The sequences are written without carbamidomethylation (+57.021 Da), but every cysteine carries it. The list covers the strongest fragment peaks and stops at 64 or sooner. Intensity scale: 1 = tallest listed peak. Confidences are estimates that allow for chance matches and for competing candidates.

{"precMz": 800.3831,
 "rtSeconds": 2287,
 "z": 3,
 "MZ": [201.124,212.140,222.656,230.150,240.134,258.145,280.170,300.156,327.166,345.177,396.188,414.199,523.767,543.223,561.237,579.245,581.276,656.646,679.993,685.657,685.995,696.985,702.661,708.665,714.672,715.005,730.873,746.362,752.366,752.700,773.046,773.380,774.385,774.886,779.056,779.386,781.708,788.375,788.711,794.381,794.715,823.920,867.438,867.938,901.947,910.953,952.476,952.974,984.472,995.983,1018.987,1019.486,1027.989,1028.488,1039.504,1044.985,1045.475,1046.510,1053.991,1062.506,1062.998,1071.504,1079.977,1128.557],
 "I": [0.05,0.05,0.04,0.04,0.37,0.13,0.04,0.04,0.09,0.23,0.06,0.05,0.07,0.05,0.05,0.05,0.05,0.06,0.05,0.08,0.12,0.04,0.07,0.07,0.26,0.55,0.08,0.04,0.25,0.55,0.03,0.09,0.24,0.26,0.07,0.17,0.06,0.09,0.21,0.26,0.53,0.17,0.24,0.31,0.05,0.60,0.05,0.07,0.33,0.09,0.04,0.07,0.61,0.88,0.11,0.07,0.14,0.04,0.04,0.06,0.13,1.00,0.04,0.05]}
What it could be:
1. GSISSM(ox)SSVSSVLDEKDDDRIR (99%)
Mods: oxidation on M6; Elemental formula: C95H163N29O41S; Matched intensity: 86%; Backbone bonds with an ion: 13 of 21; Organism: Homo sapiens; Order not shown by the fragments: G1-S2, S11-L13, E15-D18, R20-R22
Fragment matches: {"int SI": 201.124, "y3++": 222.656, "a3": 230.150, "b3-H2O": 240.134, "b3": 258.145, "y4++": 280.170, "b4-H2O": 327.166, "b4": 345.177, "b5-H2O": 414.199, "y8++": 523.767, "b6-H2O": 561.237, "b6": 579.245, "y9++": 581.276, "y19+++": 714.672, "y19+++ M+1": 715.005, "y12++": 730.873, "y20+++": 752.366, "y20+++ M+1": 752.700, "y13++": 774.385, "y13++ M+1": 774.886, "parent-CH4SO+++": 779.056, "parent-CH4SO+++ M+1": 779.386, "b9-CH4SO": 788.375, "parent-H2O+++": 794.381, "parent-NH3+++": 794.715, "y14++": 823.920, "y15++": 867.438, "y15++ M+1": 867.938, "y16-H2O++": 901.947, "y16++": 910.953, "y17-CH4SO++": 952.476, "y17-CH4SO++ M+1": 952.974, "y17++": 984.472, "y18-CH4SO++": 995.983, "y18-H2O++": 1018.987, "y18-H2O++ M+1": 1019.486, "y18++": 1027.989, "y18++ M+1": 1028.488, "y19-CH4SO++": 1039.504, "y19-H2O++": 1062.506, "y19-NH3++": 1062.998, "y19++": 1071.504}

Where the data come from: This one is from Homo sapiens. Protease used: trypsin. The data were collected using HCD fragmentation.